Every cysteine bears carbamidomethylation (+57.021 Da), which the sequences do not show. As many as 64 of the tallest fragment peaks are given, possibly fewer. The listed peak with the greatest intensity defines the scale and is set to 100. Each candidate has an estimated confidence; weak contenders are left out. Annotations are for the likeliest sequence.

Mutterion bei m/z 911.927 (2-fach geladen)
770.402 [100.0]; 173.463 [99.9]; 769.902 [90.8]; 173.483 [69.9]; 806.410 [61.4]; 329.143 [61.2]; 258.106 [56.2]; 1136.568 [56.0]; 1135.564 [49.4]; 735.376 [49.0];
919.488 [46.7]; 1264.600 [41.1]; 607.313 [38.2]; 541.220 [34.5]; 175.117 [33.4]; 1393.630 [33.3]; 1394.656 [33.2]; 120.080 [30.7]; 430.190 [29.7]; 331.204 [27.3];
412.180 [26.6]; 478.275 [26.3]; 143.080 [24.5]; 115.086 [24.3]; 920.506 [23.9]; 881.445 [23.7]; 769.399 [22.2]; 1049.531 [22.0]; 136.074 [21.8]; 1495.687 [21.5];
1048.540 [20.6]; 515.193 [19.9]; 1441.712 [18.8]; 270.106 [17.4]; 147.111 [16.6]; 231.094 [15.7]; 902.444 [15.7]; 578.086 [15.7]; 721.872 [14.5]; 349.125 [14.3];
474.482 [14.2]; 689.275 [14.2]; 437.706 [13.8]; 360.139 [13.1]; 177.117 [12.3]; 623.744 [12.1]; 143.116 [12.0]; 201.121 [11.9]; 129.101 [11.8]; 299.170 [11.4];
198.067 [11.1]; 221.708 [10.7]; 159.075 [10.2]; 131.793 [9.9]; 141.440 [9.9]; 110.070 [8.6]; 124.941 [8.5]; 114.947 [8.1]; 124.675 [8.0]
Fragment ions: y7 806.410, b3 329.143, b2 258.106, y10 M+1 1136.568, y10 1135.564, y6 735.376, y8 919.488, y11 1264.600, y5 607.313, b5-H2O 541.220, y1 175.117, y12 1393.630, Imm-F 120.080, b4 430.190, y3 331.204, b4-H2O 412.180, y4 478.275, b1 143.080, a1 115.086, y9 1048.540, internal TE 231.094, internal TEE 360.139
Peptide call: (+43.01)-VDATEESELAQEFGVR
Confidence: probable, 85%
Also possible: anything else (unlikely, 15%)
Modified residues: carbamylation on the N-terminus | Calculated mass: 1821.8381 Da | Share of listed intensity explained: 48% | Cleavages seen: 14 of 15 | Stretches of unproven order: G14-V15

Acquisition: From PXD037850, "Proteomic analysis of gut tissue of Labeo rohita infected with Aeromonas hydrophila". Sample organism: Labeo rohita. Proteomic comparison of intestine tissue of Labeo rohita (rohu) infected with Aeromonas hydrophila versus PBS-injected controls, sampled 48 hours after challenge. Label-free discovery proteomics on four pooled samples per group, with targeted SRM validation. Sample details: material: intestine tissue; treatment: vehicle (PBS injection); time: 48 hours post infection. Digestion: trypsin. Recorded with HCD fragmentation (instrument: Orbitrap Fusion).